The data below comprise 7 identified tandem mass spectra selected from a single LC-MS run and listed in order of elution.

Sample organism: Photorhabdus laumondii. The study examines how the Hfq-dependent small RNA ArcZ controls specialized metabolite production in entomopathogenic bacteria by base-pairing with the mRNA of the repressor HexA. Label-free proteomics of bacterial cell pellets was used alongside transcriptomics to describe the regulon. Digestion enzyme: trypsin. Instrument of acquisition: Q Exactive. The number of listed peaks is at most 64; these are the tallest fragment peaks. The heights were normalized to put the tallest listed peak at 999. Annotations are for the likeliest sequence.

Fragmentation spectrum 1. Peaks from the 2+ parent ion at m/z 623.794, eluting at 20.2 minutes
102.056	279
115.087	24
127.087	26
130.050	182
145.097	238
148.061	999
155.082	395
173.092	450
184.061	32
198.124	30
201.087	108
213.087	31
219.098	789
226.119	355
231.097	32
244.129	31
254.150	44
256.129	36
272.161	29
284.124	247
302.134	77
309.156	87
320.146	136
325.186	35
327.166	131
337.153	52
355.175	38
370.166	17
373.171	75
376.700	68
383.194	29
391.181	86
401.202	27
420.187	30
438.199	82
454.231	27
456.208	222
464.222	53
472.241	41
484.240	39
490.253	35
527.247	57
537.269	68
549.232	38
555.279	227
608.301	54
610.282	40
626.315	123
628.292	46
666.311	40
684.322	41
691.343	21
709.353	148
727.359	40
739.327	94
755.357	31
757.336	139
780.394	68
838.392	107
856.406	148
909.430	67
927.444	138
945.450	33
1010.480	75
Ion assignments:
148.061: y1
219.098: y2
320.146: y3
391.181: y4
490.253: y5
945.450: y9
173.092: b2
302.134: b3
527.247: b5
628.292: b6
757.336: b7
856.406: b8
927.444: b9
130.050: y1-H2O
201.087: y2-H2O
373.171: y4-H2O
472.241: y5-H2O
155.082: b2-H2O
284.124: b3-H2O
610.282: b6-H2O
739.327: b7-H2O
838.392: b8-H2O
909.430: b9-H2O
1010.480: b10-H2O
145.097: a2
198.124: int. PQ-CO
213.087: int. TE-H2O
226.119: int. PQ
231.097: int. TE
244.129: int. ATA
254.150: int. VAT-H2O
272.161: int. VAT
309.156: int. PQT-H2O
327.166: int. PQT
401.202: int. TEVA
456.208: int. TEPQ
555.279: int. PQTEV
626.315: int. PQTEVA
102.056: immonium E
Matches: {"ATEPQTEVATAE": "very strong, 99%"}
Modifications: none
Explained intensity: 85%

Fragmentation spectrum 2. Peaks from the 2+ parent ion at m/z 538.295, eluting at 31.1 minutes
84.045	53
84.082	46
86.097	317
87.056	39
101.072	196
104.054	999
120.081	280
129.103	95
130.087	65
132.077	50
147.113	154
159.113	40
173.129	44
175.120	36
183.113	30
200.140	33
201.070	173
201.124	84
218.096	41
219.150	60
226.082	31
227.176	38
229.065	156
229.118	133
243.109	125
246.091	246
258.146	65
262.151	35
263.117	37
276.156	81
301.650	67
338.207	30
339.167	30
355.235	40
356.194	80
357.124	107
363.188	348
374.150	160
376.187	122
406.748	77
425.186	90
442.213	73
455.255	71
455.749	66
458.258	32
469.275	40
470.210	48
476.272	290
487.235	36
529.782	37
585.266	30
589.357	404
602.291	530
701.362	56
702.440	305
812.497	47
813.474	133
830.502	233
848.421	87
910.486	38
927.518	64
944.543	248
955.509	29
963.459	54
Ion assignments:
147.113: y1
276.156: y2
363.188: y3
476.272: y4
589.357: y5
702.440: y6
830.502: y7
944.543: y8
246.091: b2
374.150: b3
487.235: b4
129.103: y1-H2O
130.087: y1-NH3
258.146: y2-H2O
458.258: y4-H2O
812.497: y7-H2O
813.474: y7-NH3
406.748: y7-H2O++
927.518: y8-NH3
229.065: b2-NH3
357.124: b3-NH3
470.210: b4-NH3
218.096: a2
529.782: precursor-NH3++
173.129: int. LS-CO
183.113: int. LS-H2O
201.124: int. LS
227.176: int. LL
243.109: int. NQ
355.235: int. QLL
356.194: int. NQL
469.275: int. NQLL
84.045: immonium E-H2O
84.082: immonium K-NH3
86.097: immonium L/I
87.056: immonium N
101.072: immonium Q
104.054: immonium M
Matches: {"MNQLLLSEK": "very strong, 99%"}
Modifications: none
Explained intensity: 71%
Likely interfering peptide: LDFVPNESR, 2+, precursor 538.77. Ions: y1 175.120, b2 229.118, y2 262.151, b3 376.187, y5 602.291, y6 701.362, y7 848.421, y8 963.459

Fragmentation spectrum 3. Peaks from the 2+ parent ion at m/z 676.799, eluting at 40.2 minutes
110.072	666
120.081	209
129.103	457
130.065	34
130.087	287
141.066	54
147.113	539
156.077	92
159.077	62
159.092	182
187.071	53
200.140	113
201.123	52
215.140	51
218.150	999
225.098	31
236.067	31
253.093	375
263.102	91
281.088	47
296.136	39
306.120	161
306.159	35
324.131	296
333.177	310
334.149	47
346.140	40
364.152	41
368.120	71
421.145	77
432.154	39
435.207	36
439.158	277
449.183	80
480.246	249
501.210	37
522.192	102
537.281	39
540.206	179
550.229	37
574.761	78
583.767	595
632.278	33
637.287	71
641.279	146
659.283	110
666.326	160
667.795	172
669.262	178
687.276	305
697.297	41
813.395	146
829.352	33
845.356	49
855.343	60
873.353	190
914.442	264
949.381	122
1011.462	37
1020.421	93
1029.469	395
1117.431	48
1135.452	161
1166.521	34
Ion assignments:
147.113: y1
218.150: y2
333.177: y3
480.246: y4
666.326: y5
813.395: y6
914.442: y7
1029.469: y8
1166.521: y9
583.767: y9++
641.279: y10++
187.071: b2
324.131: b3
439.158: b4
540.206: b5
687.276: b6
873.353: b7
1020.421: b8
1135.452: b9
129.103: y1-H2O
130.087: y1-NH3
200.140: y2-H2O
201.123: y2-NH3
1011.462: y8-H2O
574.761: y9-H2O++
632.278: y10-H2O++
306.120: b3-H2O
421.145: b4-H2O
522.192: b5-H2O
669.262: b6-H2O
855.343: b7-H2O
1117.431: b9-H2O
159.077: a2
296.136: a3
659.283: a6
845.356: a7
667.795: precursor-H2O++
225.098: int. DH-CO
253.093: int. DH
263.102: int. FD
306.159: int. FW-CO
334.149: int. FW
346.140: int. DTF-H2O
364.152: int. DTF
368.120: int. DHD
435.207: int. TFW
449.183: int. WFD
501.210: int. HDTF
550.229: int. DTFW
110.072: immonium H
120.081: immonium F
159.092: immonium W
Matches: {"ADHDTFWFDAK": "very strong, 99%"}
Modifications: none
Explained intensity: 94%

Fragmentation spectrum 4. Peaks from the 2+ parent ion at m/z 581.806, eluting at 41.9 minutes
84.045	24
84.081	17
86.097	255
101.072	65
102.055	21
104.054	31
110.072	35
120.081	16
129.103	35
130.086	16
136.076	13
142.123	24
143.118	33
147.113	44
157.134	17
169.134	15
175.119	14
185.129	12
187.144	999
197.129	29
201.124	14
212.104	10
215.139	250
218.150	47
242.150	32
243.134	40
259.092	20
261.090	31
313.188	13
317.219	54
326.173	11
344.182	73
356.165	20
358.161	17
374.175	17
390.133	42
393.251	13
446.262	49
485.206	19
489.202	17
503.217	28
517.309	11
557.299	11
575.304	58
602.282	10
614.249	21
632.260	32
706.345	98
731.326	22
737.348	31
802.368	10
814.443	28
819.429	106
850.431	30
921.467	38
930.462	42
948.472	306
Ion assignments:
147.113: y1
218.150: y2
317.219: y3
446.262: y4
575.304: y5
706.345: y6
819.429: y7
948.472: y8
215.139: b2
344.182: b3
129.103: y1-H2O
130.086: y1-NH3
201.124: y2-NH3
557.299: y5-H2O
930.462: y8-H2O
197.129: b2-H2O
326.173: b3-H2O
187.144: a2
243.134: int. IE
259.092: int. EE
261.090: int. ME
356.165: int. ELM-H2O
358.161: int. EEV
374.175: int. ELM
390.133: int. MEE
489.202: int. MEEV
503.217: int. ELME
84.045: immonium E-H2O
84.081: immonium K-NH3
86.097: immonium L/I
102.055: immonium E
104.054: immonium M
Matches: {"TIELMEEVAK": "very strong, 99%"}
Modifications: none
Explained intensity: 83%

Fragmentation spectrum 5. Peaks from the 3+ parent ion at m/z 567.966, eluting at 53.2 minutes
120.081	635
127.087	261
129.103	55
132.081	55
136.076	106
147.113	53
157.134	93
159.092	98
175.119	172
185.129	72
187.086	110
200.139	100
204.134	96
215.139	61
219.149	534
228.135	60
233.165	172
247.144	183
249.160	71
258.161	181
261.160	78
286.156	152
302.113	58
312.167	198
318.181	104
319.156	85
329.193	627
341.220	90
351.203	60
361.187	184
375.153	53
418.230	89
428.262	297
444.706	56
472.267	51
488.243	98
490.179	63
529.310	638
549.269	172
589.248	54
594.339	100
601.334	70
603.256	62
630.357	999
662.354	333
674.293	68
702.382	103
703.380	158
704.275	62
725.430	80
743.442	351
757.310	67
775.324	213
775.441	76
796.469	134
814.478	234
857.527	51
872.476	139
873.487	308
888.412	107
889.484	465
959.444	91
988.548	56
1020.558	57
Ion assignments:
175.119: y1
329.193: y3
428.262: y4
529.310: y5
630.357: y6
743.442: y7
814.478: y8
286.156: b2
775.324: b7
888.412: b8
959.444: b9
312.167: y3-NH3
725.430: y7-H2O
796.469: y8-H2O
757.310: b7-H2O
258.161: a2
157.134: int. AL-CO
185.129: int. AL
215.139: int. LT
302.113: int. WD
375.153: int. STDA
159.092: immonium W
Matches: {"VWDSTDALALTTVPGR": "very strong, 99%"}
Modifications: none
Explained intensity: 46%
Likely interfering peptide: FVNILMVDGK, 2+, precursor 568.31. Ions: y1 147.113, y2 204.134, b2 247.144, y3 319.156, b3 361.187, y4 418.230, y5 549.269, y6 662.354, y7 775.441, y8 889.484, y9 988.548

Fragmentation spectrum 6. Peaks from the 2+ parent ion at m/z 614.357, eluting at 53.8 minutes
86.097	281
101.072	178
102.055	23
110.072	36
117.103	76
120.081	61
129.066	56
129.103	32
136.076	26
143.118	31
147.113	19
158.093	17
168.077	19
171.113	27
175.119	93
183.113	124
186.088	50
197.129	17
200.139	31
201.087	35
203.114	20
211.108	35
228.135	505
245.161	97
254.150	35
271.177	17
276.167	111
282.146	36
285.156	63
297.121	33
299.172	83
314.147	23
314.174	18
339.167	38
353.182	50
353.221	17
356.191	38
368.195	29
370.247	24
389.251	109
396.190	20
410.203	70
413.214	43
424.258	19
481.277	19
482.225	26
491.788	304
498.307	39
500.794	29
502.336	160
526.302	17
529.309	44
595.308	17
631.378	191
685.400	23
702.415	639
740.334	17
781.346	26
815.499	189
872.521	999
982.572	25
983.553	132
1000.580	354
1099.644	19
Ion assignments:
175.119: y1
276.167: y2
389.251: y3
502.336: y4
631.378: y5
702.415: y6
815.499: y7
872.521: y8
1000.580: y9
500.794: y9++
1099.644: y10
129.066: b2
228.135: b3
356.191: b4
413.214: b5
526.302: b6
158.093: y1-NH3
982.572: y9-H2O
983.553: y9-NH3
491.788: y9-H2O++
339.167: b4-NH3
396.190: b5-NH3
101.072: a2
200.139: a3
498.307: a6
143.118: int. AV-CO
171.113: int. AV
186.088: int. QG
201.087: int. AE
285.156: int. VQG
299.172: int. AVQ
314.174: int. IAE
86.097: immonium L/I
102.055: immonium E
Matches: {"GAVQGIAELITR": "strong, 90%"}
Modifications: none
Explained intensity: 82%

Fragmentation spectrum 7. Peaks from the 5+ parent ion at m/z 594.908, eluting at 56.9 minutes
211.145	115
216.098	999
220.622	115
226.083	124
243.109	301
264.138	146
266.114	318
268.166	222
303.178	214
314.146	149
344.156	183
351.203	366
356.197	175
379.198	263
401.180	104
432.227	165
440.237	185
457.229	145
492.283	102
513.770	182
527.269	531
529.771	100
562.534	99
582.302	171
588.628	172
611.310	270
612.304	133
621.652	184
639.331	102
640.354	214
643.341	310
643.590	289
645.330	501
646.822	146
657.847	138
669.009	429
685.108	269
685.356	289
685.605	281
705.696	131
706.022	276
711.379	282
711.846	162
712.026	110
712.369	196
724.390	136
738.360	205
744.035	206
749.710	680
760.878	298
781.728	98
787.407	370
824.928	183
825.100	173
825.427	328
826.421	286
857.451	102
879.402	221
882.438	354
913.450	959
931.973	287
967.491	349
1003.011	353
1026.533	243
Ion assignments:
303.178: y3
440.237: y4
220.622: y4++
527.269: y5
264.138: y5++
640.354: y6
356.197: y7++
826.421: y8
913.450: y9
457.229: y9++
1026.533: y10
513.770: y10++
582.302: y11++
646.822: y12++
760.878: y14++
824.928: y15++
882.438: y16++
588.628: y16+++
931.973: y17++
621.652: y17+++
967.491: y18++
645.330: y18+++
1003.011: y19++
669.009: y19+++
749.710: y21+++
787.407: y22+++
825.100: y23+++
857.451: y24+++
216.098: b2
344.156: b3
401.180: b4
611.310: b6
211.145: int. PL
243.109: int. NQ
268.166: int. GPL
314.146: int. QQG
612.304: b6 isotope
825.427: y23+++ isotope
Matches: {"SQQGPLINQAAVDKVEEHISDAISHGAR": "very strong, 99%"}
Modifications: none
Explained intensity: 68%